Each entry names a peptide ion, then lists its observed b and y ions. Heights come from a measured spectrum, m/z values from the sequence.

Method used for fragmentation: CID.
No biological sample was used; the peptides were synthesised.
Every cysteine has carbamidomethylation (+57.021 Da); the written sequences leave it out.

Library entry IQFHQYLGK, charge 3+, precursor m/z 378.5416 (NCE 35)
147.113 ... 1 (y1)
159.113 ... 1 (y3^2)
204.134 ... 1 (y2)
240.644 ... 1 (y4^2)
242.150 ... 12 (b2)
263.642 ... 2 (b4^2)
304.674 ... 3 (y5^2)
317.218 ... 1 (y3)
327.672 ... 2 (b5^2)
373.203 ... 3 (y6^2)
389.218 ... 1 (b3)
409.203 ... 1 (b6^2)
446.737 ... 100 (y7^2)
465.745 ... 1 (b7^2)
480.282 ... 3 (y4)
494.256 ... 2 (b8^2)
510.767 ... 14 (y8^2)
526.277 ... 2 (b4)
608.340 ... 5 (y5)
654.336 ... 1 (b5)
745.399 ... 1 (y6)
817.399 ... 1 (b6)
892.468 ... 1 (y7)
930.483 ... 1 (b7)
987.505 ... 1 (b8)

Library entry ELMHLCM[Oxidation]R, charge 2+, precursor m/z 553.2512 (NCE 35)
175.119 ... 3 (y1)
243.134 ... 15 (b2)
298.138 ... 1 (y4^2)
322.154 ... 4 (y2)
366.668 ... 54 (y5^2)
374.174 ... 5 (b3)
432.188 ... 100 (y6^2)
466.195 ... 4 (b7^2)
482.185 ... 59 (y3)
488.730 ... 29 (y7^2)
511.233 ... 22 (b4)
595.269 ... 59 (y4)
624.317 ... 27 (b5)
732.328 ... 61 (y5)
784.348 ... 6 (b6)
863.368 ... 23 (y6)
931.383 ... 3 (b7)
976.453 ... 1 (y7)

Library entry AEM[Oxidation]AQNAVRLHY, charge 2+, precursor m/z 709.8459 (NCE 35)
201.087 ... 1 (b2)
319.140 ... 21 (y2)
348.122 ... 5 (b3)
419.159 ... 7 (b4)
432.224 ... 11 (y3)
494.237 ... 10 (b9^2)
500.770 ... 1 (y8^2)
547.218 ... 6 (b5)
550.779 ... 9 (b10^2)
588.325 ... 55 (y4)
609.806 ... 39 (y10^2)
619.309 ... 100 (b11^2)
661.261 ... 4 (b6)
674.327 ... 6 (y11^2)
687.394 ... 38 (y5)
732.298 ... 7 (b7)
758.431 ... 11 (y6)
831.367 ... 8 (b8)
872.474 ... 20 (y7)
987.468 ... 18 (b9)
1000.532 ... 10 (y8)
1071.569 ... 6 (y9)
1100.552 ... 53 (b10)
1218.605 ... 1 (y10)
1237.611 ... 1 (b11)

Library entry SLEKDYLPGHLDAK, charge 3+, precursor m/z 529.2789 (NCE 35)
147.113 ... 1 (y1)
167.092 ... 1 (y3^2)
201.123 ... 5 (b2)
218.150 ... 32 (y2)
223.634 ... 1 (y4^2)
287.148 ... 1 (b5^2)
292.164 ... 3 (y5^2)
320.674 ... 1 (y6^2)
330.166 ... 1 (b3)
333.177 ... 1 (y3)
368.679 ... 1 (b6^2)
369.201 ... 29 (y7^2)
425.221 ... 3 (b7^2)
425.743 ... 3 (y8^2)
446.261 ... 3 (y4)
458.261 ... 2 (b4)
473.748 ... 2 (b8^2)
502.258 ... 3 (b9^2)
507.274 ... 10 (y9^2)
564.788 ... 1 (y10^2)
570.788 ... 4 (b10^2)
573.288 ... 7 (b5)
583.320 ... 4 (y5)
627.330 ... 3 (b11^2)
628.835 ... 3 (y11^2)
640.341 ... 7 (y6)
684.843 ... 100 (b12^2)
693.357 ... 13 (y12^2)
720.362 ... 5 (b13^2)
736.351 ... 18 (b6)
737.394 ... 44 (y7)
749.899 ... 1 (y13^2)
849.435 ... 25 (b7)
850.478 ... 12 (y8)
946.488 ... 1 (b8)
1003.509 ... 1 (b9)
1013.541 ... 1 (y9)
1128.568 ... 1 (y10)
1140.568 ... 1 (b10)
1256.663 ... 1 (y11)

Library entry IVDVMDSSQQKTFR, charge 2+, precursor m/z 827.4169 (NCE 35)
322.187 ... 3 (y2)
328.187 ... 17 (b3)
423.235 ... 17 (y3)
427.255 ... 11 (b4)
491.259 ... 10 (y8^2)
548.773 ... 5 (y9^2)
551.330 ... 12 (y4)
558.296 ... 6 (b5)
614.293 ... 21 (y10^2)
616.303 ... 1 (b11^2)
663.827 ... 62 (y11^2)
666.827 ... 3 (b12^2)
673.323 ... 34 (b6)
679.389 ... 15 (y5)
721.341 ... 69 (y12^2)
760.355 ... 5 (b7)
770.875 ... 16 (y13^2)
807.447 ... 16 (y6)
847.387 ... 1 (b8)
894.479 ... 15 (y7)
975.445 ... 6 (b9)
981.511 ... 100 (y8)
1096.538 ... 53 (y9)
1103.504 ... 9 (b10)
1227.579 ... 34 (y10)
1231.599 ... 4 (b11)
1326.647 ... 2 (y11)
1332.646 ... 6 (b12)
1441.674 ... 13 (y12)
1479.715 ... 8 (b13)

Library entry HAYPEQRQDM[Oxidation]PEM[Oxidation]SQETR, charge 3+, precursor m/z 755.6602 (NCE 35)
235.113 ... 1 (b4^2)
276.167 ... 21 (y2)
372.167 ... 57 (b3)
384.171 ... 1 (y6^2)
405.209 ... 4 (y3)
441.714 ... 6 (b7^2)
497.219 ... 10 (y8^2)
533.268 ... 3 (y4)
563.257 ... 100 (b9^2)
570.737 ... 3 (y9^2)
598.262 ... 32 (b5)
620.300 ... 11 (y5)
628.250 ... 7 (y10^2)
685.301 ... 5 (b11^2)
692.279 ... 17 (y11^2)
726.321 ... 40 (b6)
749.823 ... 30 (b12^2)
767.335 ... 8 (y6)
823.340 ... 12 (b13^2)
834.359 ... 64 (y13^2)
866.856 ... 4 (b14^2)
882.422 ... 3 (b7)
896.378 ... 4 (y7)
898.881 ... 12 (y14^2)
993.431 ... 19 (y8)
1045.931 ... 5 (b17^2)
1125.507 ... 4 (b9)
1140.466 ... 53 (y9)
1255.493 ... 5 (y10)
1272.543 ... 5 (b10)
1383.552 ... 2 (y11)

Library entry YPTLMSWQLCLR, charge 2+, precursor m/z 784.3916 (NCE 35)
261.123 ... 5 (b2)
288.203 ... 5 (y2)
362.171 ... 11 (b3)
438.231 ... 4 (y6^2)
448.234 ... 23 (y3)
475.255 ... 12 (b4)
547.268 ... 4 (y8^2)
561.318 ... 28 (y4)
606.296 ... 21 (b5)
654.334 ... 6 (y10^2)
689.376 ... 28 (y5)
693.328 ... 14 (b6)
702.860 ... 23 (y11^2)
875.456 ... 27 (y6)
879.407 ... 7 (b7)
962.488 ... 100 (y7)
1007.466 ... 6 (b8)
1093.528 ... 92 (y8)
1120.550 ... 12 (b9)
1206.612 ... 19 (y9)
1280.580 ... 5 (b10)
1307.660 ... 24 (y10)
1393.664 ... 10 (b11)

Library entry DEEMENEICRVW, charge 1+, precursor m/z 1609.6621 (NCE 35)
460.267 ... 1 (y3)
505.160 ... 1 (b4)
620.297 ... 1 (y4)
634.202 ... 1 (b5)
733.381 ... 9 (y5)
748.245 ... 1 (b6)
862.424 ... 2 (y6)
877.288 ... 4 (b7)
976.467 ... 28 (y7)
990.372 ... 2 (b8)
1105.510 ... 2 (y8)
1150.403 ... 1 (b9)
1236.550 ... 31 (y9)
1306.504 ... 25 (b10)
1365.593 ... 23 (y10)
1405.572 ... 13 (b11)
1494.635 ... 100 (y11)

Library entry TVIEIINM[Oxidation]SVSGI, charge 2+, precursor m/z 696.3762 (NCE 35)
201.123 ... 1 (b2)
276.155 ... 16 (y3)
314.207 ... 6 (b3)
375.224 ... 3 (y4)
443.250 ... 8 (b4)
462.256 ... 5 (y5)
556.334 ... 25 (b5)
609.291 ... 9 (y6)
669.418 ... 86 (b6)
723.334 ... 100 (y7)
783.461 ... 4 (b7)
836.418 ... 29 (y8)
930.496 ... 10 (b8)
949.502 ... 10 (y9)
1017.529 ... 4 (b9)
1078.545 ... 12 (y10)
1116.597 ... 33 (b10)
1191.629 ... 1 (y11)
1203.629 ... 14 (b11)
1260.650 ... 8 (b12)

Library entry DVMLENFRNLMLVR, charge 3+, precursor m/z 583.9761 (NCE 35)
175.119 ... 1 (y1)
194.139 ... 1 (y3^2)
215.103 ... 5 (b2)
274.187 ... 1 (y2)
316.202 ... 1 (y5^2)
346.143 ... 4 (b3)
373.223 ... 1 (y6^2)
387.271 ... 4 (y3)
451.274 ... 1 (y7^2)
459.227 ... 3 (b4)
503.245 ... 3 (b8^2)
518.312 ... 8 (y4)
524.808 ... 2 (y8^2)
560.266 ... 3 (b9^2)
581.829 ... 1 (y9^2)
588.270 ... 1 (b5)
616.808 ... 6 (b10^2)
631.396 ... 2 (y5)
646.351 ... 12 (y10^2)
682.328 ... 4 (b11^2)
702.893 ... 33 (y11^2)
738.871 ... 2 (b12^2)
745.439 ... 3 (y6)
768.413 ... 100 (y12^2)
788.405 ... 1 (b13^2)
849.381 ... 1 (b7)
901.540 ... 1 (y7)
1005.482 ... 1 (b8)
1048.608 ... 1 (y8)
1119.525 ... 1 (b9)
1232.609 ... 1 (b10)

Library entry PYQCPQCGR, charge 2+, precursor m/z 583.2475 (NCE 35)
175.119 ... 1 (y1)
232.140 ... 5 (y2)
260.618 ... 1 (y4^2)
261.123 ... 24 (b2)
309.145 ... 10 (y5^2)
389.160 ... 39 (y6^2)
389.182 ... 39 (b3)
392.171 ... 11 (y3)
453.189 ... 20 (y7^2)
520.230 ... 5 (y4)
534.721 ... 17 (y8^2)
549.213 ... 31 (b4)
617.282 ... 100 (y5)
646.265 ... 2 (b5)
774.324 ... 4 (b6)
777.313 ... 95 (y6)
905.372 ... 61 (y7)
934.355 ... 3 (b7)
991.376 ... 1 (b8)
1068.435 ... 9 (y8)

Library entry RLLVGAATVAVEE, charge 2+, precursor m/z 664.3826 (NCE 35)
270.192 ... 2 (b2)
277.103 ... 22 (y2)
305.705 ... 1 (b6^2)
341.224 ... 1 (b7^2)
376.171 ... 10 (y3)
383.277 ... 6 (b3)
391.748 ... 1 (b8^2)
441.282 ... 7 (b9^2)
447.209 ... 27 (y4)
476.801 ... 41 (b10^2)
482.345 ... 11 (b4)
526.335 ... 68 (b11^2)
539.366 ... 2 (b5)
546.277 ... 10 (y5)
590.856 ... 55 (b12^2)
610.404 ... 12 (b6)
647.325 ... 12 (y6)
681.441 ... 16 (b7)
718.362 ... 6 (y7)
782.488 ... 13 (b8)
789.399 ... 1 (y8)
846.420 ... 7 (y9)
881.557 ... 66 (b9)
945.489 ... 5 (y10)
952.594 ... 55 (b10)
1051.662 ... 100 (b11)
1058.573 ... 1 (y11)
1180.705 ... 5 (b12)

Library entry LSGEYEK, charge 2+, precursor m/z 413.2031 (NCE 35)
147.113 ... 3 (y1)
201.123 ... 30 (b2)
258.145 ... 1 (b3)
276.155 ... 1 (y2)
284.634 ... 1 (y4^2)
313.145 ... 1 (y5^2)
356.661 ... 2 (y6^2)
387.187 ... 4 (b4)
439.219 ... 5 (y3)
550.251 ... 1 (b5)
568.261 ... 2 (y4)
625.283 ... 100 (y5)
679.293 ... 3 (b6)
712.315 ... 51 (y6)